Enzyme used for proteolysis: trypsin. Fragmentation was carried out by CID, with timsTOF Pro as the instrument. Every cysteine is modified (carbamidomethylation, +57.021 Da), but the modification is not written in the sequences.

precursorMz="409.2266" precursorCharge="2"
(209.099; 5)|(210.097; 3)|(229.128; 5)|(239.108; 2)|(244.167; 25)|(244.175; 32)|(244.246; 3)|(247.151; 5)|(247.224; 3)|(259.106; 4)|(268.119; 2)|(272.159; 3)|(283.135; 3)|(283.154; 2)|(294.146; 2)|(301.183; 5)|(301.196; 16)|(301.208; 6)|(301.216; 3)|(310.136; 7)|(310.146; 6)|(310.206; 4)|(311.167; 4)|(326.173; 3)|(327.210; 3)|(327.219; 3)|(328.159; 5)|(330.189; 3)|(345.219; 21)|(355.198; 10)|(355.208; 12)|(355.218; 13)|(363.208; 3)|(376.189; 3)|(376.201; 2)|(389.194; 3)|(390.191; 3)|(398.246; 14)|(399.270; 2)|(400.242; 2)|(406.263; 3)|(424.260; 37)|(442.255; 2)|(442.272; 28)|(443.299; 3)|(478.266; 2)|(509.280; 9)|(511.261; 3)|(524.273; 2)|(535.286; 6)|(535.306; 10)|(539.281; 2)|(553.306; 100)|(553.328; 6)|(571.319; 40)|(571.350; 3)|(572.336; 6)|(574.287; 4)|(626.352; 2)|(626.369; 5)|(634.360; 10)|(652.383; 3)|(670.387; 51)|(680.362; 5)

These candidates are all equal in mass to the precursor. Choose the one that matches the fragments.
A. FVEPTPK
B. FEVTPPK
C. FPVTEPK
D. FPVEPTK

A; FVEPTPK. Ion matches (b and y): 7 for A, 5 for B, 3 for C and 2 for D.

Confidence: near certain, 99%
What each peak is: y2 = 244.167 | b2 = 247.151 | VEP internal = 326.173 | y3-H2O = 327.210 | y3 = 345.219 | b3 = 376.189 | y4-H2O = 424.260 | y4 = 442.272 | y5-H2O = 553.306 | y5 = 571.319 | b5 = 574.287 | y6-H2O = 652.383 | y6 = 670.387